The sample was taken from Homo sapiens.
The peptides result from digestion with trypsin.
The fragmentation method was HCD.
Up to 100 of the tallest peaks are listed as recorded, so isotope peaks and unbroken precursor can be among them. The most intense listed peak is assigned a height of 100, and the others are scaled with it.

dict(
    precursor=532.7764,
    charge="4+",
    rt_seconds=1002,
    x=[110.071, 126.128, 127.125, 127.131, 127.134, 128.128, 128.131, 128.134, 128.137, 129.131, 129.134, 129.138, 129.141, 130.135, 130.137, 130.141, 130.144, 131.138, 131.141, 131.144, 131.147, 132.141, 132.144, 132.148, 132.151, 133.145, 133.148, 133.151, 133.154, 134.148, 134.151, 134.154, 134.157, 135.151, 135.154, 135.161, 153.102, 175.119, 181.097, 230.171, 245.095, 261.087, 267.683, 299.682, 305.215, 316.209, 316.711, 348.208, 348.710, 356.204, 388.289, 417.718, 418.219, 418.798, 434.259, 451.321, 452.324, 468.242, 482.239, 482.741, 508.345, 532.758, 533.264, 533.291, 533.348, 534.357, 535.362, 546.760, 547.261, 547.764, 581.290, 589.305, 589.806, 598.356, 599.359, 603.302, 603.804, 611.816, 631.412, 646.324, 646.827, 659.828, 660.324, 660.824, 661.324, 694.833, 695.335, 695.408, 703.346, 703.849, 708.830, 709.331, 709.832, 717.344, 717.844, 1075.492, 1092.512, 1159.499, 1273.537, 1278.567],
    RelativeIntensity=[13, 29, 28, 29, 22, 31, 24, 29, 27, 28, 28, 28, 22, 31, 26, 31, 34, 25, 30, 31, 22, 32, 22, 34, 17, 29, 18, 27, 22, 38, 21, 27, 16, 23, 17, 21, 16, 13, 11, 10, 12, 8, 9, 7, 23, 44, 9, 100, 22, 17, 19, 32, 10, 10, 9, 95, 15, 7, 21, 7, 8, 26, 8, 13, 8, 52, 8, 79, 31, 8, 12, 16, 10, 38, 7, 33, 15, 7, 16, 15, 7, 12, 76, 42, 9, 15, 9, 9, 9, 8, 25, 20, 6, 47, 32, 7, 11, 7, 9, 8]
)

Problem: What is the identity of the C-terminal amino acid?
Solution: That is lysine (K).

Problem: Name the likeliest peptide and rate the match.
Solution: (tmtpro)-EREDEELNNPM(ox)K(tmtpro), 0.99

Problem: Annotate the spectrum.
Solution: reporter ion (126.128), reporter ion (127.125), reporter ion (127.131), reporter ion (127.134), reporter ion (128.128), reporter ion (128.131), reporter ion (128.134), reporter ion (128.137), reporter ion (129.131), reporter ion (129.134), reporter ion (129.138), reporter ion (129.141), reporter ion (130.135), reporter ion (130.137), reporter ion (130.141), reporter ion (130.144), reporter ion (131.138), reporter ion (131.141), reporter ion (131.144), reporter ion (131.147), reporter ion (132.141), reporter ion (132.144), reporter ion (132.148), reporter ion (132.151), reporter ion (133.145), reporter ion (133.148), reporter ion (133.151), reporter ion (133.154), reporter ion (134.148), reporter ion (134.151), reporter ion (134.154), reporter ion (134.157), reporter ion (135.151), reporter ion (135.154), reporter ion (135.161), int. PM(ox) (245.095), y2-CH4SO++ (267.683), y2++ (299.682), cleaved tag (305.215), y3-CH4SO++ (316.209), y3-CH4SO++ iso1 (316.711), y3++ (348.208), y3++ iso1 (348.710), b4++ (417.718), b4++ iso1 (418.219), b1 (434.259), y1 (451.321), y1 iso1 (452.324), b5++ (482.239), b5++ iso1 (482.741), y2-CH4SO (534.357), y2-CH4SO iso1 (535.362), b6++ (546.760), b6++ iso1 (547.261), b6++ iso2 (547.764), y2 (598.356), y2 iso1 (599.359), b7++ (603.302), b7++ iso1 (603.804), y3-CH4SO (631.412), b8++ (660.324), b8++ iso1 (660.824), b8++ iso2 (661.324), y3 (695.408), b9-NH3++ (708.830), b9-NH3++ iso1 (709.331), b9-NH3++ iso2 (709.832), b9++ (717.344), b9++ iso1 (717.844), b6-NH3 (1075.492), b6 (1092.512)

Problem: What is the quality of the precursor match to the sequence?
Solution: With a calculated m/z of 532.7764, the error comes to +0.1 ppm.